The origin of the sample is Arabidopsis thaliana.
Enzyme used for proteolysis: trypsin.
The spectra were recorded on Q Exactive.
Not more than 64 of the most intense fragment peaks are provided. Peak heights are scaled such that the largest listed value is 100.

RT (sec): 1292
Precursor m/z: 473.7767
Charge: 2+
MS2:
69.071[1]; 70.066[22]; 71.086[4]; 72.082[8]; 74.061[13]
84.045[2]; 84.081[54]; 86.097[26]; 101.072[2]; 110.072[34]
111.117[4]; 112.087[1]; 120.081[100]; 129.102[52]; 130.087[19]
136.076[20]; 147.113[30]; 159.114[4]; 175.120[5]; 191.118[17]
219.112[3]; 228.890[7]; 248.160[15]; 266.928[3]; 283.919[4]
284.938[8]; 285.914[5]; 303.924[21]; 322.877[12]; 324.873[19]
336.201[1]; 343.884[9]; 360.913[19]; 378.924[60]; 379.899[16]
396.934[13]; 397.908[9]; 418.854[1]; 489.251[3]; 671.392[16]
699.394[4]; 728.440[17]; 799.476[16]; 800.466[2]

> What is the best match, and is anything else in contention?
FANRPITK
Confidence: very strong

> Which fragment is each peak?
120.081 = imm(F) | 84.081 = imm(K-NH3) | 129.102 = y1-H2O | 147.113 = y1 | 86.097 = imm(L/I) | 70.066 = imm(P) | 130.087 = y1-NH3 | 728.440 = y6 | 191.118 = a2 | 799.476 = y7 | 248.160 = y2 | 74.061 = imm(T) | 699.394 = b6 | 219.112 = b2 | 489.251 = b4 | 112.087 = imm(R-NH3)

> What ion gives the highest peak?
mz=120.081; ion=imm(F); description=the immonium ion of phenylalanine